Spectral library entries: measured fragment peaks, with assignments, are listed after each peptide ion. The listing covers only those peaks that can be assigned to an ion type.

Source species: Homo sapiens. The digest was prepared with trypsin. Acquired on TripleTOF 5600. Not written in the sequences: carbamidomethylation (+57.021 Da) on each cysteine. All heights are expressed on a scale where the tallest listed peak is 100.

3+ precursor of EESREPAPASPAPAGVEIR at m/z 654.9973
141.101 7 internal PA-CO
169.096 10 internal PA
175.116 3 y(1)
238.118 7 internal PAS-H2O
256.129 9 internal PAS
288.203 7 y(2)
371.215 31 y(7)++
448.712 4 b(8)++
455.264 7 y(9)++
498.777 4 y(10)++
527.739 7 b(10)++
567.269 4 b(11)-H2O++
573.335 12 y(5)
582.824 5 y(12)++
611.795 3 b(12)++
613.262 5 b(5)-H2O
618.353 4 y(13)++
631.273 3 b(5)
644.370 13 y(6)
723.413 4 y(7)-H2O
741.422 100 y(7)
771.367 10 a(7)
781.334 12 b(7)-H2O
799.350 40 b(7)
812.473 9 y(8)
909.517 46 y(9)
967.439 11 b(9)
996.556 5 y(10)
1026.494 4 a(10)
1036.481 10 b(10)-H2O
1054.476 16 b(10)
1067.596 4 y(11)
1164.649 4 y(12)
1222.589 4 b(12)
Est. probability: 0.99